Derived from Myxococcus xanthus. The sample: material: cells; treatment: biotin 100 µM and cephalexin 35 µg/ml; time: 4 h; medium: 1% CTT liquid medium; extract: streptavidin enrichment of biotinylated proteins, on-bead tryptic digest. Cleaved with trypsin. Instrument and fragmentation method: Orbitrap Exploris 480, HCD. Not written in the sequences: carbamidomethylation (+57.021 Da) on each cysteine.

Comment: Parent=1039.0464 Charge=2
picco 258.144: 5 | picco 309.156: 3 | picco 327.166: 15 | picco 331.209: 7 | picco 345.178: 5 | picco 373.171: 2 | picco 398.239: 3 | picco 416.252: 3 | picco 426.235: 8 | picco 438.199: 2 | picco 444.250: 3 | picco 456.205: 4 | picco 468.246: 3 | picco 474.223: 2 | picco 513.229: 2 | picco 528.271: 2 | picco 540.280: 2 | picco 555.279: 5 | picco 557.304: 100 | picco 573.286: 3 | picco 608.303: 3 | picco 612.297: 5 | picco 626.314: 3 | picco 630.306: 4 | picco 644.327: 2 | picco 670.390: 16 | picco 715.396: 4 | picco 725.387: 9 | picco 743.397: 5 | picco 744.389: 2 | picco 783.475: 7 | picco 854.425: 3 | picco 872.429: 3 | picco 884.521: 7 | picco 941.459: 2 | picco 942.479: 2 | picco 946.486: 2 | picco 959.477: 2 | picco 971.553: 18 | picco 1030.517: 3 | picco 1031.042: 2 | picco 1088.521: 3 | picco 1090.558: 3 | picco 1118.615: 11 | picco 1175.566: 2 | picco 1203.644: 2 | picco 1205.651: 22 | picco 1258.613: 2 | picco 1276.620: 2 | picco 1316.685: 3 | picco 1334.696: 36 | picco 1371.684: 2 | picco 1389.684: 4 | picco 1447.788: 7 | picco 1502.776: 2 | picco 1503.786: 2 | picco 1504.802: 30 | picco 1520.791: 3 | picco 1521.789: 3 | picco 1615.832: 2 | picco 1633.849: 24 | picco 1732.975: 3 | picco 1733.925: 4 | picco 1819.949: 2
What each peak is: 258.14 -> b3 | 327.17 -> b4-H2O | 331.21 -> y3 | 345.18 -> b4 | 373.17 -> internal-SVEG | 416.25 -> a5 | 426.24 -> b5-H2O | 444.25 -> b5 | 540.28 -> y5-NH3 | 555.28 -> b6-H2O | 557.30 -> y5 | 573.29 -> b6 | 612.30 -> b7-H2O | 630.31 -> b7 | 670.39 -> y6 | 715.40 -> y13-H2O(2+) | 725.39 -> b8-H2O | 743.40 -> b8 | 744.39 -> y14-NH3(2+) | 783.48 -> y7 | 854.43 -> b9-H2O | 872.43 -> b9 | 884.52 -> y8 | 941.46 -> b10-H2O | 959.48 -> b10 | 971.55 -> y9 | 1030.52 -> p-NH3(2+) | 1088.52 -> b11-H2O | 1118.62 -> y10 | 1175.57 -> b12-H2O | 1205.65 -> y11 | 1276.62 -> b13-H2O | 1316.69 -> y12-H2O | 1334.70 -> y12 | 1389.68 -> b14-H2O | 1447.79 -> y13 | 1502.78 -> b15-H2O | 1503.79 -> b15-H2O+i | 1504.80 -> y14 | 1520.79 -> b15 | 1521.79 -> b15+i | 1615.83 -> y15-H2O | 1633.85 -> y15 | 1819.95 -> y17
Proposed peptide: TGVSVEGIESFSTLIPEGVR
Estimated probability: 0.99
PTMs: none; Precursor mass error: +2.1 ppm; Matched intensity: 89%; Bond coverage: 14 of 19; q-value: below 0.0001; Source protein: Uncharacterized AAA domain-containing protein ycf46 (HNV28_16210, A0A7Y4IIE5); Protein positions: 476-495; Order not shown by the fragments: T1-V3, P16-E17, G18-R20